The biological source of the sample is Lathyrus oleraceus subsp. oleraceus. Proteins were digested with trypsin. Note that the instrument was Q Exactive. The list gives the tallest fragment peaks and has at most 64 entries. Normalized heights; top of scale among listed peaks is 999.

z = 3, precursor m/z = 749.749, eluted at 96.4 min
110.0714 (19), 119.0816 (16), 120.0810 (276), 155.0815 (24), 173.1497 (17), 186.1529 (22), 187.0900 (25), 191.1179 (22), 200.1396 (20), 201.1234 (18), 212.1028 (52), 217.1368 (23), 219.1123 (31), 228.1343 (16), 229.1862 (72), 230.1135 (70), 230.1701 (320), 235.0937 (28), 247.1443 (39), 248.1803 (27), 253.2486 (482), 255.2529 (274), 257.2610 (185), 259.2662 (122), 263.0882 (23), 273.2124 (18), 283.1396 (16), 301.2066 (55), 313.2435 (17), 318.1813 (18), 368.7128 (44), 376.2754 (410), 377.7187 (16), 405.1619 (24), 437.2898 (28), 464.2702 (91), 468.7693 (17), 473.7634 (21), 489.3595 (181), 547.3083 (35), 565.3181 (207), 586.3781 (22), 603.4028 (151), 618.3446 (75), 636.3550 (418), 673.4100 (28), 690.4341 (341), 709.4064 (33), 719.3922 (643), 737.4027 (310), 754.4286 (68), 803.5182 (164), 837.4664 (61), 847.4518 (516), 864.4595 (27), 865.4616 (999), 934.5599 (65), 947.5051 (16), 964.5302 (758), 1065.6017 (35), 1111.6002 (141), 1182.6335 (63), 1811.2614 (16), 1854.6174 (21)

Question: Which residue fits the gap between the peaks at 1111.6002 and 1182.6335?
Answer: Gap 71.0333: alanine (A), residue mass 71.0371.

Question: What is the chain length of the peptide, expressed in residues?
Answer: Residues: 16.

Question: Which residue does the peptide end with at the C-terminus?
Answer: K, that is, lysine.

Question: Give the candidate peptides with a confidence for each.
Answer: [TMT6plex]-AYTATQVFAMMLSNLK[TMT6plex], 0.99

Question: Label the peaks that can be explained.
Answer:
376.28  y1
489.36  y2
603.40  y3
690.43  y4
803.52  y5
934.56  y6
1065.60  y7
301.21  b1
464.27  b2
565.32  b3
636.36  b4
737.40  b5
865.46  b6
964.53  b7
1111.60  b8
1182.63  b9
586.38  y3-NH3
673.41  y4-NH3
547.31  b3-H2O
618.34  b4-H2O
719.39  b5-H2O
847.45  b6-H2O
947.51  b7-NH3
273.21  a1
709.41  a5
837.47  a6
191.12  FA-CO internal
200.14  QV-CO internal
201.12  LS internal
212.10  TQ-H2O internal
219.11  FA internal
228.13  QV internal
230.11  TQ internal
235.09  MM-CO internal
247.14  VF internal
263.09  MM internal
318.18  VFA internal
120.08  imm. F
230.17  cleaved tag

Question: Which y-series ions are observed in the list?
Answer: y1, y2, y3, y4, y5, y6 and y7.

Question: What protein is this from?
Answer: Heat shock 70 kDa protein 14 (KIW84_058227, A0A9D4X5D0, Pisum sativum), residues 111 to 126.